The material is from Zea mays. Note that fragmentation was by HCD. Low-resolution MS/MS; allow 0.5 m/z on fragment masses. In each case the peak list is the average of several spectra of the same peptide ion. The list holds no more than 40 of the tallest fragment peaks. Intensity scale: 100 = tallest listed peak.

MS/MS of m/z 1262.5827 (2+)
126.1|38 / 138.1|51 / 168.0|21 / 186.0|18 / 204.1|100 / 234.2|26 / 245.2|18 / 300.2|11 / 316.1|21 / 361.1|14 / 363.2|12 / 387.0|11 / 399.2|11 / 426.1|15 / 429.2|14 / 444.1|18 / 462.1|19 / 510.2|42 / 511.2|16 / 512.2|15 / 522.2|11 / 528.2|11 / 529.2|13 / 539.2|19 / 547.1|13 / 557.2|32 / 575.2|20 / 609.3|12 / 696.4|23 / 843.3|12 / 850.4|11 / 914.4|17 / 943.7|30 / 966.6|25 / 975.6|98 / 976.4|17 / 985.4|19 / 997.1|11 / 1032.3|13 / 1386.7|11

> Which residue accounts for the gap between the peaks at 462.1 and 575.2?
Observed difference: 113.1. Matching residue: leucine or isoleucine (L/I). Residue mass: 113.1.

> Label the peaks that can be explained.
234.2  y2
361.1  b4
363.2  y3
444.1  b5-H2O
462.1  b5
510.2  y4
511.2  y4 iso1
557.2  b6-H2O
575.2  b6
609.3  y5
696.4  y6
843.3  y7
914.4  y8
966.6  y19-H2O++
975.6  y19++
985.4  y9
1032.3  y20++
1386.7  y14

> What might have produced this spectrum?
{"GSTDTLPFATM[Oxidation]GSGSLAAM[Oxidation]SVFESK": "confident"}

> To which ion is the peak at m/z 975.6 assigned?
The signal at m/z 975.6 corresponds to y19++, namely the last 19 residues (PFATMGSGSLAAMSVFESK), charge 2+.

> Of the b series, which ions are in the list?
b4, b5 and b6.

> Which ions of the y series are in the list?
y2, y3, y4, y5, y6, y7, y8, y9, y14, y19 and y20.